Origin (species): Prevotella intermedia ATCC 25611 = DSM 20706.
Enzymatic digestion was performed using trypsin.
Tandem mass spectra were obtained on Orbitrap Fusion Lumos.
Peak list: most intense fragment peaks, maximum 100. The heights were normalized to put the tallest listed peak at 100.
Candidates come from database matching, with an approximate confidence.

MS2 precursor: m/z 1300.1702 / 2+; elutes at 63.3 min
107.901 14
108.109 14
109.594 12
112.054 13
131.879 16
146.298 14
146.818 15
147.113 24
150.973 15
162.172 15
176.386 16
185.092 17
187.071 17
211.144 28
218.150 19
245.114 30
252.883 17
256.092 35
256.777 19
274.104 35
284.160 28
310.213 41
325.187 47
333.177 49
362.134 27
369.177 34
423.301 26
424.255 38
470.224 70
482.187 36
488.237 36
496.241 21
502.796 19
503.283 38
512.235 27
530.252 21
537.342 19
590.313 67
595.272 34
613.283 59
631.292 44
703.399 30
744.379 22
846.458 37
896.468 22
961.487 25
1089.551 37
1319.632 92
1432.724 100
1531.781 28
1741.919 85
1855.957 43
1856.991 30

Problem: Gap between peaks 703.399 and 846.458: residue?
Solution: Gap: 143.059 | Match: glutamate (E) with methylation | Residue mass: 143.058

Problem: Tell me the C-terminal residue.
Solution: Lysine, written K.

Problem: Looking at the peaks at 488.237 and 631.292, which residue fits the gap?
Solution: The distance between the peaks is 143.055, which fits the residue mass of glutamate (E) with methylation, 143.058.

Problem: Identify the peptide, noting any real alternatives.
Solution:
1) DASLTE[Methyl]INPLVITEQDE[Methyl]LSAVDAK | 0.90

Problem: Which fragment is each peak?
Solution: 147.113 = y1, 187.071 = b2, 211.144 = internal PL, 218.150 = y2, 245.114 = internal TE[Methyl], 256.092 = b3-H2O, 274.104 = b3, 310.213 = internal PLV, 325.187 = internal INP, 333.177 = y3, 369.177 = b4-H2O, 424.255 = internal NPLV, 470.224 = b5-H2O, 488.237 = b5, 503.283 = y5, 590.313 = y6, 613.283 = b6-H2O, 631.292 = b6, 703.399 = y7, 744.379 = b7, 846.458 = y8, 961.487 = y9, 1089.551 = y10, 1319.632 = y12, 1432.724 = y13, 1531.781 = y14, 1741.919 = y16, 1855.957 = y17

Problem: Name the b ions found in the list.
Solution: b2, b3, b5, b6 and b7.

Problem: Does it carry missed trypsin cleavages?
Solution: Zero.

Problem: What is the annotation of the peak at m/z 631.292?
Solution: The signal at m/z 631.292 is annotated b6: the first 6 residues (DASLTE), charge 1+.

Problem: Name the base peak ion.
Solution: Peak m/z 1432.724 -> y13: the last 13 residues (ITEQDELSAVDAK), charge 1+.